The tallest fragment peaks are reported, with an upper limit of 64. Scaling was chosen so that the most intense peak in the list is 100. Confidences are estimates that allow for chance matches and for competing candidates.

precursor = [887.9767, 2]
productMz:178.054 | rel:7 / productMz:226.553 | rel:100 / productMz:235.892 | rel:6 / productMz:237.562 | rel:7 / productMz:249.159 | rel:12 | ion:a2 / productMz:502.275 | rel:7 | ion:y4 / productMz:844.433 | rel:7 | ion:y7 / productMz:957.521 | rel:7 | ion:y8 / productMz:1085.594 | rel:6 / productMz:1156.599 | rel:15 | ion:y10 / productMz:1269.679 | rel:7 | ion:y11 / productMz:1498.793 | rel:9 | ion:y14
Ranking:
1. IYASALAQLNLDNVNR (confidence 0.90)
Mods: none | Calculated mass: 1773.9373 Da | Precursor mass error: +0.8 ppm | Share of listed intensity explained: 34% | Bonds covered: 6 of 15 | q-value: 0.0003 | Stretches of unproven order: I1-Y2, A3-A5, A7-Q8, N10-D12, N13-R16

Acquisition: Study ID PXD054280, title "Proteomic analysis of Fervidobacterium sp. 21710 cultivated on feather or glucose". The sample: organism: Fervidobacterium sp; strain: DSM 21710; genome: CP126500. Digested with trypsin. What were the spectra measured on? Orbitrap Exploris 480.